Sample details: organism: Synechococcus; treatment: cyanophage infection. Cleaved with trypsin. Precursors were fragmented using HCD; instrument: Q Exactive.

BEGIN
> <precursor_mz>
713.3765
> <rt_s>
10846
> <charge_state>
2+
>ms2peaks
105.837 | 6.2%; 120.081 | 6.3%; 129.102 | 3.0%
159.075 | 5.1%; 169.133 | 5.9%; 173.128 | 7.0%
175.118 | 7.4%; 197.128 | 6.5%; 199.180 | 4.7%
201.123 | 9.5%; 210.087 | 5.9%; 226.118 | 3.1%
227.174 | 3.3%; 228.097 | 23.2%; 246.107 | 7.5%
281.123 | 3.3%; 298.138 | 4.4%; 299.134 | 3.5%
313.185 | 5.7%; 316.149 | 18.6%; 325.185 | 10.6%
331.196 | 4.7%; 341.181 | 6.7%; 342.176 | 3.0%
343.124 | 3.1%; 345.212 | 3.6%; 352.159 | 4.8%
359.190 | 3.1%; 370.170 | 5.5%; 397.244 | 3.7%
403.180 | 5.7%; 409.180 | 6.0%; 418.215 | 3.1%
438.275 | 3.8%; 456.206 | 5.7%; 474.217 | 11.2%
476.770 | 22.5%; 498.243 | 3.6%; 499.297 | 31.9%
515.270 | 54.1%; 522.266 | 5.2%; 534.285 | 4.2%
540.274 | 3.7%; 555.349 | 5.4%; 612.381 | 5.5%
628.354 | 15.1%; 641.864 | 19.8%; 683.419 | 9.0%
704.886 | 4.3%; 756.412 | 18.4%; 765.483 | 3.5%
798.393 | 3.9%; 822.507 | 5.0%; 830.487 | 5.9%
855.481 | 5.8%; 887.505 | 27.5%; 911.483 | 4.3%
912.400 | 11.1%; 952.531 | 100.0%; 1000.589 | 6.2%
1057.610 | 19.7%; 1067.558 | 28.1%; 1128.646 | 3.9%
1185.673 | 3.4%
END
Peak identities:
175.118  y1 +R
418.215  y3 +GW
515.270  y4 +P
628.354  y5 +I
756.412  y6 +Q
855.481  y7 +V
952.531  y8 +P
476.770  y8 2+
1067.558  y9 +D
534.285  y9 2+
159.075  b2 +AS
246.107  b3 +S
359.190  b4 +L
474.217  b5 +D
798.393  b8 +PVQ
911.483  b9 +I
498.243  y4-NH3
228.097  b3-H2O
341.181  b4-H2O
456.206  b5-H2O
331.196  a4
169.133  int(PV-CO)
173.128  int(SL-CO)
197.128  int(PV)
201.123  int(SL)
298.138  int(SLD-H2O)
316.149  int(SLD)
325.185  int(PVQ)
403.180  int(SSLD)
ID: ASSLDPVQIPGWR (99%)
Modified residues: none; Chemical formula: C64H100N18O19; Theoretical neutral mass: 1424.7412 Da; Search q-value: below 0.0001